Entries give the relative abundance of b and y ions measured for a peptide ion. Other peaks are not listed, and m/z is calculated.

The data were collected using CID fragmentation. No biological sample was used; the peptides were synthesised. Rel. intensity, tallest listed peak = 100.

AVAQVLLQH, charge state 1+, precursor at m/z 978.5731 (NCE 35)
284.135;5[y2] 370.208;9[b4] 397.219;34[y3] 469.277;21[b5] 510.303;36[y4]
582.361;67[b6] 609.372;16[y5] 695.445;100[b7] 737.430;7[y6] 808.468;29[y7]
823.504;69[b8]

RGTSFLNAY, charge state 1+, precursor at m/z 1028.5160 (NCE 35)
315.178;3[b3] 367.161;4[y3] 402.210;11[b4] 480.245;3[y4] 549.278;17[b5]
627.314;4[y5] 662.362;45[b6] 714.346;10[y6] 776.405;75[b7] 815.393;2[y7]
847.442;100[b8] 872.415;6[y8]

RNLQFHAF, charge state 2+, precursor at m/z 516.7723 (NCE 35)
166.086;7[y1] 237.123;5[y2] 374.182;5[y3] 384.235;3[b3] 398.714;96[b6^2+]
434.233;100[b7^2+] 438.722;3[y7^2+] 659.362;40[b5] 796.421;14[b6] 867.458;9[b7]
876.436;1[y7]